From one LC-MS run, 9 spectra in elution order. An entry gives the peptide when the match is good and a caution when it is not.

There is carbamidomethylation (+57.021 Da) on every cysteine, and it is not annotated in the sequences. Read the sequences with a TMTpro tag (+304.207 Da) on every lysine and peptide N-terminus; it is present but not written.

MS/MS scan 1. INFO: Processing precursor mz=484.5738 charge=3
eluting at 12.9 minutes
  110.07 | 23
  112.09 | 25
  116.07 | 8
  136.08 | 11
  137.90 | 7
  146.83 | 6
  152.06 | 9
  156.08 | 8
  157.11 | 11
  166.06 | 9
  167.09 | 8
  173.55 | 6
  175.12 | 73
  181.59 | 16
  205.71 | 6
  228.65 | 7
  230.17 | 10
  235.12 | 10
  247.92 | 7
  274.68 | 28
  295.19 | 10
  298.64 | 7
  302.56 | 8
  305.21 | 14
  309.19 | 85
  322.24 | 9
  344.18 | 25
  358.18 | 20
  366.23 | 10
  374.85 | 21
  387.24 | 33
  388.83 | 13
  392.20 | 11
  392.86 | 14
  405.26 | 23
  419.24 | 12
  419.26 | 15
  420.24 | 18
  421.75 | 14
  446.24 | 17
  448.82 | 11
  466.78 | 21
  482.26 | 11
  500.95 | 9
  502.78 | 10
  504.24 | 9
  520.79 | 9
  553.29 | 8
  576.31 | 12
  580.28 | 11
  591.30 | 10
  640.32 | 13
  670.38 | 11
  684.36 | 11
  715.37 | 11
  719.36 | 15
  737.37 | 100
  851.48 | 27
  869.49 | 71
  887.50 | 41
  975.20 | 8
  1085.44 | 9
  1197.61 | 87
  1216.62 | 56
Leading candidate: SRS[+79.9663]PSGSPHR, probability 98%
Fragment matches:
| m/z | ion |
|---|---|
| 110.07 | immonium H |
| 112.09 | immonium R-NH3 |
| 157.11 | y1-H2O |
| 175.12 | y1 |
| 274.68 | b2 2+ |
| 305.21 | tag ion |
| 309.19 | b3-H3PO4 2+ |
| 358.18 | b3 2+ |
| 392.20 | y3-NH3 |
| 553.29 | y5 |
| 640.32 | y6 |
| 719.36 | y7-H2O |
| 737.37 | y7 |

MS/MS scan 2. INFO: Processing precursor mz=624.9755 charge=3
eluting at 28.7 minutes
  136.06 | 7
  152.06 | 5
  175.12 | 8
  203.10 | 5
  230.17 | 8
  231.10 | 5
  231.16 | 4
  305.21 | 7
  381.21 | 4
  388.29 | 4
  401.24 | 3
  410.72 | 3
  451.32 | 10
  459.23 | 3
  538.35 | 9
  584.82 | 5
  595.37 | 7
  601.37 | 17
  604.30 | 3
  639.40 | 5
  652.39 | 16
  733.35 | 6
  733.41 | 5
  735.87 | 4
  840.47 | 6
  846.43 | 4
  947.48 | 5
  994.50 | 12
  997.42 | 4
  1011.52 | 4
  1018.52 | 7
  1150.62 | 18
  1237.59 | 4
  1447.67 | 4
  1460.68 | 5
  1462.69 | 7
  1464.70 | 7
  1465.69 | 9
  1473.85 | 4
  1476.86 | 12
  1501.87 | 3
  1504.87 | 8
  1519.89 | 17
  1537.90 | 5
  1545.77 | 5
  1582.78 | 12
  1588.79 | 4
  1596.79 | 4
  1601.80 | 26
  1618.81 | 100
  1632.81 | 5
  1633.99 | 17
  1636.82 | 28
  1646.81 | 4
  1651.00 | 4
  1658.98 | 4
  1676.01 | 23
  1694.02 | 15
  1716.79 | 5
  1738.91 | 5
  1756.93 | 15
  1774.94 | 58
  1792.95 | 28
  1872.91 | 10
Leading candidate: RAS[+79.9663]CSSSTGGSK, probability 75%; alternatively RASCSS[+79.9663]STGGSK, probability 10%; alternatively RASCS[+79.9663]SSTGGSK, probability 5%
The site of the modification is ambiguous.
Fragment matches for the leading candidate:
| m/z | ion |
|---|---|
| 231.16 | b1 2+ |
| 305.21 | tag ion |
| 381.21 | b4-H3PO4 2+ |
| 451.32 | y1 |
| 538.35 | y2 |
| 595.37 | y3 |
| 601.37 | b3-H3PO4 |
| 652.39 | y4 |
| 840.47 | y6 |
| 1237.59 | b10-H3PO4 |
| 1872.91 | p |

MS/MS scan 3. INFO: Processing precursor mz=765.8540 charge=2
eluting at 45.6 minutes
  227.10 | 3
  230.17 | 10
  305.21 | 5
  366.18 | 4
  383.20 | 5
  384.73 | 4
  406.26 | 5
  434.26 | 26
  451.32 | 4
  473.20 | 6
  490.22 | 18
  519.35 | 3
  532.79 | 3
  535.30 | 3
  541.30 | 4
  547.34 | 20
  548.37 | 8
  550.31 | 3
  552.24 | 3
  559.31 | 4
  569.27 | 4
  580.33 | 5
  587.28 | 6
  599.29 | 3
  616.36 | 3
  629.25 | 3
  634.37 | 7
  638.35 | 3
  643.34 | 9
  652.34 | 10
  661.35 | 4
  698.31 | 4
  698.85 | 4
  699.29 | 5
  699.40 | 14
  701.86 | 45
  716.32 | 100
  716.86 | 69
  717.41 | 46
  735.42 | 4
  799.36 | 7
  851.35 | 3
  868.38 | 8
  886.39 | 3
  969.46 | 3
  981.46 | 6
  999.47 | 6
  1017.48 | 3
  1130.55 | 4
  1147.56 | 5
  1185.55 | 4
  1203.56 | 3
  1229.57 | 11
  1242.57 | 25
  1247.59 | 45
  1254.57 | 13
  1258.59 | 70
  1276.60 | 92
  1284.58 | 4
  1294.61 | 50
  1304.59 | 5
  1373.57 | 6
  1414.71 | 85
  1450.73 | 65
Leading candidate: ELST[+79.9663]PERGEE, probability 99%
Fragment matches:
| m/z | ion |
|---|---|
| 305.21 | tag ion |
| 383.20 | internal-PER |
| 406.26 | a1 |
| 434.26 | b1 |
| 473.20 | y4-NH3 |
| 490.22 | y4 |
| 519.35 | a2 |
| 547.34 | b2 |
| 550.31 | b7-H3PO4 2+ |
| 569.27 | internal-PERGE |
| 599.29 | b7 2+ |
| 616.36 | b3-H2O |
| 634.37 | b3 |
| 643.34 | b9-H3PO4 2+ |
| 698.31 | y6-H2O |
| 699.29 | y6-NH3 |
| 716.32 | y6 |
| 716.86 | p-H3PO4 2+ |
| 717.41 | b4-H3PO4 |
| 799.36 | y7-H3PO4 |
| 886.39 | y8-H3PO4 |
| 999.47 | y9-H3PO4 |

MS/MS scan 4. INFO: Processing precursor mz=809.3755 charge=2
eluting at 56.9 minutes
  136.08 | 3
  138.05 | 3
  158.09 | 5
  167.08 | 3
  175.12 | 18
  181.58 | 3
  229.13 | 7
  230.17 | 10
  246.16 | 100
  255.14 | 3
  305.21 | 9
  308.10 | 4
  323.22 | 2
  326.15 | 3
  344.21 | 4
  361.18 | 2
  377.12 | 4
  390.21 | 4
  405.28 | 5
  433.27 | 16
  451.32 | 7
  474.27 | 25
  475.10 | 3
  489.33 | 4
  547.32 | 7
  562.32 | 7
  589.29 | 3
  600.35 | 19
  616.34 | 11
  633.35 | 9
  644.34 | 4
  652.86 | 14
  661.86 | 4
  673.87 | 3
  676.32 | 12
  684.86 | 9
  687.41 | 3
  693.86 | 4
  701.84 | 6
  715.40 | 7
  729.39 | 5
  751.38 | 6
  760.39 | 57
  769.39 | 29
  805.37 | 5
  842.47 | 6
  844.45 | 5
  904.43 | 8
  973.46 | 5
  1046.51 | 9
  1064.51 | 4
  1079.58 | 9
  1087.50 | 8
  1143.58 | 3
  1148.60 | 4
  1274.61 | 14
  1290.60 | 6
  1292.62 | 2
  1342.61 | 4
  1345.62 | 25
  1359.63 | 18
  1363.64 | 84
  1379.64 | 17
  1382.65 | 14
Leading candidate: QNS[+79.9663]VESDLDAR, probability 99%
Fragment matches:
| m/z | ion |
|---|---|
| 158.09 | y1-NH3 |
| 175.12 | y1 |
| 229.13 | y2-NH3 |
| 246.16 | y2 |
| 305.21 | tag ion |
| 361.18 | y3 |
| 405.28 | a1 |
| 433.27 | b1 |
| 474.27 | y4 |
| 547.32 | b2 |
| 589.29 | y5 |
| 616.34 | b3-H3PO4 |
| 676.32 | y6 |
| 715.40 | b4-H3PO4 |
| 760.39 | p-H3PO4 2+ |
| 805.37 | y7 |
| 844.45 | b5-H3PO4 |
| 904.43 | y8 |
| 973.46 | y9-H3PO4 |
| 1046.51 | b7-H3PO4 |
| 1087.50 | y10-H3PO4 |
| 1274.61 | b9-H3PO4 |

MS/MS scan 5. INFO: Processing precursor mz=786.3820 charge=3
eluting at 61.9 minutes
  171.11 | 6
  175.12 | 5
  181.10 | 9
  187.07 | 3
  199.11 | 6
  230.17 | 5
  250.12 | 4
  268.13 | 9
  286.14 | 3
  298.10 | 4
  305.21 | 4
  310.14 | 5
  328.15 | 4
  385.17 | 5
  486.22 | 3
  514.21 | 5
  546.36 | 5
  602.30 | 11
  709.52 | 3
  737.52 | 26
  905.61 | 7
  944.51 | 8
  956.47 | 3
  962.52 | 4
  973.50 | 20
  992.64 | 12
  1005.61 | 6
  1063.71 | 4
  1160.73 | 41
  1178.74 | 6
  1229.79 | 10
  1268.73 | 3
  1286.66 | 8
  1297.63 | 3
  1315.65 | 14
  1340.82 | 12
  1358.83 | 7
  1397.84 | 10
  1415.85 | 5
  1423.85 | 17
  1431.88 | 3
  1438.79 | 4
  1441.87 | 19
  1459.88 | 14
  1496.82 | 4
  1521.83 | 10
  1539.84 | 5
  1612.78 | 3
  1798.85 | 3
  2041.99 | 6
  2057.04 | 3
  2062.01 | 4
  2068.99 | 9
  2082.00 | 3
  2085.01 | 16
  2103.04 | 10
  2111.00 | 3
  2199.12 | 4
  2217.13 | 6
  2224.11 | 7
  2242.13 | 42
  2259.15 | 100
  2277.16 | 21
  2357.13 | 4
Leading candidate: RGES[+79.9663]LDNLDSQRPGSWR, probability 90%
Fragment matches:
| m/z | ion |
|---|---|
| 175.12 | y1 |
| 305.21 | tag ion |
| 602.30 | y5 |
| 944.51 | b6-H3PO4 |
| 956.47 | y8-NH3 |
| 973.50 | y8 |
| 1286.66 | b9-H3PO4 |
| 1297.63 | y11-H2O |
| 1315.65 | y11 |
| 1612.78 | y14-H3PO4 |
| 1798.85 | y16-H3PO4 |
| 2085.01 | b16-H3PO4 |
| 2357.13 | p |

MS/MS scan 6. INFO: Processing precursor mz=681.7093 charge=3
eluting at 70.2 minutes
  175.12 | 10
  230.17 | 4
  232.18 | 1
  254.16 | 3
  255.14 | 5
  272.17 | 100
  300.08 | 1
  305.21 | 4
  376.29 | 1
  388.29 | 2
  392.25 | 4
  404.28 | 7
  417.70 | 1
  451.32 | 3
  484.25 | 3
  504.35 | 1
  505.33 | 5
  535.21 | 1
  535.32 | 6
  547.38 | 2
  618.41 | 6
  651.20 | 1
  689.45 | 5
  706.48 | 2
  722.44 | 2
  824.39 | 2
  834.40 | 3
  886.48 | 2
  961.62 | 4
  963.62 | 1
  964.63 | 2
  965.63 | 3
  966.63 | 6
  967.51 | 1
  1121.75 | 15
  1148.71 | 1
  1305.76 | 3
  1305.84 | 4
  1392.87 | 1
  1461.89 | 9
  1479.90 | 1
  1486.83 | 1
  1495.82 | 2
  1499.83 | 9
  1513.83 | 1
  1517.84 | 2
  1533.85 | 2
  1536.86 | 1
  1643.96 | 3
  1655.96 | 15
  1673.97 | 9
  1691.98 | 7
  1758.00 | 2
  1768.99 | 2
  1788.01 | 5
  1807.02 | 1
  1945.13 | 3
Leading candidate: SILAKPSSS[+79.9663]PDPR, probability 95%
Fragment matches:
| m/z | ion |
|---|---|
| 175.12 | y1 |
| 254.16 | y2-H2O |
| 255.14 | y2-NH3 |
| 272.17 | y2 |
| 305.21 | tag ion |
| 392.25 | b1 |
| 484.25 | y4 |
| 504.35 | internal-AK |
| 505.33 | b2 |
| 618.41 | b3 |
| 651.20 | internal-PSSS[+79.9663]PD |
| 689.45 | b4 |
| 824.39 | y8-H3PO4 |
| 886.48 | b11 2+ |
| 1121.75 | b5 |
| 1305.84 | b7 |
| 1392.87 | b8 |
| 1461.89 | b9-H3PO4 |
| 1673.97 | b11-H3PO4 |

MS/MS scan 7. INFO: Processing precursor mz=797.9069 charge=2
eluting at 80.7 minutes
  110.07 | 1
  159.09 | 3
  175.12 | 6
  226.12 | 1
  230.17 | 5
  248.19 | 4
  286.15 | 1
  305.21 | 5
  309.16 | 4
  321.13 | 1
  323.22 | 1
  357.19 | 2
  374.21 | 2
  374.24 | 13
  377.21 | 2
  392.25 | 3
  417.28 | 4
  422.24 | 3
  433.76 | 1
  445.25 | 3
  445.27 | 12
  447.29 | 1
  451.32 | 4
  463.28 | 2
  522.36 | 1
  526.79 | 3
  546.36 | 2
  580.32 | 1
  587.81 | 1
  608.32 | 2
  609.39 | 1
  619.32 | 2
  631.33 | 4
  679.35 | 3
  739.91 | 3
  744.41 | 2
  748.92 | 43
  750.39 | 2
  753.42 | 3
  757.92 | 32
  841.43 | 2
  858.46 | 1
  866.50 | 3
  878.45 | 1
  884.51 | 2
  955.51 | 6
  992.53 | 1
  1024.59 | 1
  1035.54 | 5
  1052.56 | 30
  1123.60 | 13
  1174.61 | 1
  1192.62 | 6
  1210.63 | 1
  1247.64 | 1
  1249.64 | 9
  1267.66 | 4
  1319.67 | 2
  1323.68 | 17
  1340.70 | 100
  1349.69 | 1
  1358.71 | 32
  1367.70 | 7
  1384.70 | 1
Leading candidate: S[+79.9663]APPNLWAAQR, probability 99%
Fragment matches:
| m/z | ion |
|---|---|
| 159.09 | immonium W |
| 175.12 | y1 |
| 286.15 | y2-NH3 |
| 305.21 | tag ion |
| 309.16 | internal-PPN |
| 357.19 | y3-NH3 |
| 374.21 | y3 |
| 422.24 | internal-PPNL |
| 445.25 | y4 |
| 445.27 | b2-H3PO4 |
| 526.79 | y9 2+ |
| 608.32 | internal-PPNLW |
| 631.33 | y5 |
| 679.35 | internal-PPNLWA |
| 744.41 | y6 |
| 748.92 | p-H3PO4 2+ |
| 753.42 | b5-H3PO4 |
| 841.43 | y7-NH3 |
| 858.46 | y7 |
| 866.50 | b6-H3PO4 |
| 955.51 | y8 |
| 1035.54 | y9-NH3 |
| 1052.56 | y9 |
| 1123.60 | y10 |

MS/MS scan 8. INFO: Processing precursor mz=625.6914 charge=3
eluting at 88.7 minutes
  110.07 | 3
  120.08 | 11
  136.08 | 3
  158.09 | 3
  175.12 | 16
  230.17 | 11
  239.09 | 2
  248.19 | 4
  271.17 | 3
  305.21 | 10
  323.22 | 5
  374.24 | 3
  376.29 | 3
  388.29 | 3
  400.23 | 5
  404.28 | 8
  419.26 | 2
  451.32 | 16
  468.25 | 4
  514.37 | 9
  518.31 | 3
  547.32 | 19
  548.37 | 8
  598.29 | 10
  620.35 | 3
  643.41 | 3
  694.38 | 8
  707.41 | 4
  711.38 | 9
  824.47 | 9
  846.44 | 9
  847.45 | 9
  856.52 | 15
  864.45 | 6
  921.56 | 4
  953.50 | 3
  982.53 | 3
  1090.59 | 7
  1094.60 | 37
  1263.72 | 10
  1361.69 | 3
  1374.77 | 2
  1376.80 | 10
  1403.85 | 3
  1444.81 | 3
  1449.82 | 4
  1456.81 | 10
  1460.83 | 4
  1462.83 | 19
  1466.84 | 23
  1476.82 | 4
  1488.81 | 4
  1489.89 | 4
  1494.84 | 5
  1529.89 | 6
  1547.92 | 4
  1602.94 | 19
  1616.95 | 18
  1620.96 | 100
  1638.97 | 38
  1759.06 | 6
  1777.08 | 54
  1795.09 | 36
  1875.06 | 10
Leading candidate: S[+79.9663]KDNVELILR, probability 90%
Fragment matches:
| m/z | ion |
|---|---|
| 158.09 | y1-NH3 |
| 175.12 | y1 |
| 271.17 | y2-NH3 |
| 305.21 | tag ion |
| 514.37 | y4 |
| 518.31 | b4-H3PO4 2+ |
| 643.41 | y5 |
| 856.52 | y7 |
| 921.56 | b3-H3PO4 |
| 1263.72 | b6-H3PO4 |
| 1361.69 | b6 |
| 1376.80 | b7-H3PO4 |
| 1403.85 | y9 |
| 1489.89 | b8-H3PO4 |
| 1875.06 | p |

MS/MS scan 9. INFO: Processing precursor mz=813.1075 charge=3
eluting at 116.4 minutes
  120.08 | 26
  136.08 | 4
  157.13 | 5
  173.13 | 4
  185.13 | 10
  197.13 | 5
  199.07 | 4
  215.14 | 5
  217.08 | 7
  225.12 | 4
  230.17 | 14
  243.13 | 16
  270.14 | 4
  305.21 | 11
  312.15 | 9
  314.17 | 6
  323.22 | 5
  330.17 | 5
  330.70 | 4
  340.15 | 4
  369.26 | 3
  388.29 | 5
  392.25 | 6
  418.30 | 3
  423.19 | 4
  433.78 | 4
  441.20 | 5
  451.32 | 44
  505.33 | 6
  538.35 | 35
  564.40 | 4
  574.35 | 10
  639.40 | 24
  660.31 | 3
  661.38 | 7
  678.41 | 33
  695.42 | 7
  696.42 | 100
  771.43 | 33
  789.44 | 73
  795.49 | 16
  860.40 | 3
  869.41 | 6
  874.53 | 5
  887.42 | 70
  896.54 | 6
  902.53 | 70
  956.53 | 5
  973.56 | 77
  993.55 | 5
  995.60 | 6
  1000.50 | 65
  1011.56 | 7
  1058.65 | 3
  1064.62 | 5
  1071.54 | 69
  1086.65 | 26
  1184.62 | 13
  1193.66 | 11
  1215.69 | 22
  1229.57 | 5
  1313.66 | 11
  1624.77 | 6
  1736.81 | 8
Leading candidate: SLS[+79.9663]SQLALELDTVGTSK, probability 85%; alternatively SLSS[+79.9663]QLALELDTVGTSK, probability 10%
The site of the modification is ambiguous.
Fragment matches for the leading candidate:
| m/z | ion |
|---|---|
| 157.13 | internal-LA-CO |
| 185.13 | internal-LA |
| 199.07 | internal-DT-H2O |
| 215.14 | internal-LE-CO |
| 217.08 | internal-DT |
| 225.12 | internal-LE-H2O |
| 243.13 | internal-LE |
| 305.21 | tag ion |
| 312.15 | internal-LDT-H2O |
| 314.17 | internal-ALE |
| 330.17 | internal-LDT |
| 392.25 | b1 |
| 451.32 | y1 |
| 505.33 | b2 |
| 538.35 | y2 |
| 574.35 | b3-H3PO4 |
| 639.40 | y3 |
| 661.38 | b4-H3PO4 |
| 678.41 | y4-H2O |
| 696.42 | y4 |
| 789.44 | b5-H3PO4 |
| 795.49 | y5 |
| 869.41 | b5-H2O |
| 887.42 | b5 |
| 896.54 | y6 |
| 902.53 | b6-H3PO4 |
| 973.56 | b7-H3PO4 |
| 993.55 | y7-H2O |
| 1000.50 | b6 |
| 1011.56 | y7 |
| 1071.54 | b7 |
| 1086.65 | b8-H3PO4 |
| 1184.62 | b8 |
| 1215.69 | b9-H3PO4 |
| 1313.66 | b9 |

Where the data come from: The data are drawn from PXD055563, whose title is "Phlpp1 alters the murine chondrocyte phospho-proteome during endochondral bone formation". The biological material was derived from Mus musculus. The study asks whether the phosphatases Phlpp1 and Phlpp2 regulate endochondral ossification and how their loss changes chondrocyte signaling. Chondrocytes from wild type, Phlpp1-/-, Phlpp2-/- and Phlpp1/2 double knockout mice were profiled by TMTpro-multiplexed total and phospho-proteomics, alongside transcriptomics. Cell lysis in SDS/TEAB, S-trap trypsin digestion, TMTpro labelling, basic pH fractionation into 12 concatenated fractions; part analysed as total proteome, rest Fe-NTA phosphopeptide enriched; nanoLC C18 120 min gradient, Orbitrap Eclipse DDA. Sample details: material: chondrocytes; extract: phosphopeptide enriched (Fe-NTA); fraction: 11. Proteolysis: trypsin.